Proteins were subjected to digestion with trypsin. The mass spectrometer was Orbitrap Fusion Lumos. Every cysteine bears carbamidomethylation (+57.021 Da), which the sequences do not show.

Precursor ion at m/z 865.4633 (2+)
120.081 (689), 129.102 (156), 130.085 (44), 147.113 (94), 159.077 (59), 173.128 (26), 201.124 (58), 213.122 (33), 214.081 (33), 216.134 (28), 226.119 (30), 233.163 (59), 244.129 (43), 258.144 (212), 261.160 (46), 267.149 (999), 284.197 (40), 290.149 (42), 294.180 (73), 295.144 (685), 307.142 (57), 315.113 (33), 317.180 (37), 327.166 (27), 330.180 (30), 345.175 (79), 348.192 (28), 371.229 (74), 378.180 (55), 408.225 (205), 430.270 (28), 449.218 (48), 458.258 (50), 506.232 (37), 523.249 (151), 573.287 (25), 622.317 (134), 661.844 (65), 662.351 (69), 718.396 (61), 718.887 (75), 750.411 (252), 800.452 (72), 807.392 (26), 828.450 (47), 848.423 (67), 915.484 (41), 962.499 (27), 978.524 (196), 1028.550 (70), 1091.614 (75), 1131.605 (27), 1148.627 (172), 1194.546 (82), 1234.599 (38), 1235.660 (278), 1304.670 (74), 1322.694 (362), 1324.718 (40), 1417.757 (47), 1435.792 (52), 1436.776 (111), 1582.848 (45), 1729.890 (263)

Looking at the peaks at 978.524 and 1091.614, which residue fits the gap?
That is a gap of 113.090, so it matches leucine or isoleucine (L/I) (residue mass 113.084).

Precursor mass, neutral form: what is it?
The calculation (m/z − 1.00728) × 2 returns 1728.912 Da.

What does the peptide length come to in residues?
The peptide is 15 residues long.

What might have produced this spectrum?
1. FFLSSGLIDKVDNFK 99%

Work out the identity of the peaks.
120.081 is F immonium | 129.102 is y(1)-18 | 130.085 is y(1)-17 | 147.113 is y(1) | 173.128 is internal LS-28 | 201.124 is internal LS | 216.134 is internal DK-28 | 233.163 is internal FL-28 | 244.129 is internal DK | 261.160 is internal FL | 267.149 is a(2) | 284.197 is internal GLI | 294.180 is y(2) | 295.144 is b(2) | 330.180 is internal FLS-18 | 345.175 is internal LSSG | 348.192 is internal FLS | 408.225 is b(3) | 506.232 is y(4)-17 | 523.249 is y(4) | 622.317 is y(5) | 661.844 is b(12)^2 | 662.351 is b(12)^2 isotope | 718.396 is y(13)^2 | 750.411 is y(6) | 848.423 is y(7)-17 | 962.499 is b(9)-18 | 978.524 is y(8) | 1091.614 is y(9) | 1131.605 is y(10)-17 | 1148.627 is y(10) | 1235.660 is y(11) | 1304.670 is b(12)-18 | 1322.694 is b(12) | 1417.757 is y(13)-18 | 1435.792 is y(13) | 1582.848 is y(14)
Further peaks fit a co-eluting peptide: SAVLISSKPGCFIAGADINMLAACK, charge 3, m/z 865.44; its peaks: 159.077 is b(2) | 258.144 is b(3) | 307.142 is y(2) | 371.229 is b(4) | 378.180 is y(3) | 449.218 is y(4)